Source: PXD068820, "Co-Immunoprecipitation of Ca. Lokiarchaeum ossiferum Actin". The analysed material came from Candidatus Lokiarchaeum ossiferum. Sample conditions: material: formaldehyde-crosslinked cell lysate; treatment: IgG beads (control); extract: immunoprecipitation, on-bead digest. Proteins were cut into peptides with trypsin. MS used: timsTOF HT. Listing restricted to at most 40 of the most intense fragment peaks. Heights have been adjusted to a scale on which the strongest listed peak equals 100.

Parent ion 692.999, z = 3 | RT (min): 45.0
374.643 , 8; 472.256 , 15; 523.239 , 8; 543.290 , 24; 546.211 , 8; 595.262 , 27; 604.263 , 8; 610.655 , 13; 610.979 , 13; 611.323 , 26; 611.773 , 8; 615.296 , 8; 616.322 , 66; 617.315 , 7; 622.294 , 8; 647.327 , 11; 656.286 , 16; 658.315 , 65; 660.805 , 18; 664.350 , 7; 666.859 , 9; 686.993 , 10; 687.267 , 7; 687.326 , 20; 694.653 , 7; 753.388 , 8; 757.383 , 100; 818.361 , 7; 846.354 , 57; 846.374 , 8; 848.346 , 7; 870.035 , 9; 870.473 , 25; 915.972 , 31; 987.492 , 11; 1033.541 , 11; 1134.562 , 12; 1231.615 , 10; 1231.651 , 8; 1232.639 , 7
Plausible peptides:
1. GHTSGFC(cam)VPTYIVDAPGGGGK: 0.90
Modifications: carbamidomethylation on C7; Theoretical neutral mass: 2075.9735 Da; From protein: L-lysine 2,3-aminomutase (NEF87_002590, A0ABY6HS13); Neutral mass: 2075.975 Da; Residues the ladder does not order: G1-V8, P16-K21
Interpreted peaks:
m/z 472.256: y6
m/z 543.290: y7
m/z 658.315: y8
m/z 757.383: y9
m/z 870.473: y10
m/z 1033.541: y11
m/z 1134.562: y12
m/z 1231.615: y13
m/z 616.322: y13++
m/z 846.354: b8
m/z 604.263: b11++
m/z 660.805: b12++
m/z 595.262: b11-H2O++
m/z 818.361: a8
m/z 686.993: precursor-H2O+++
m/z 687.326: precursor-NH3+++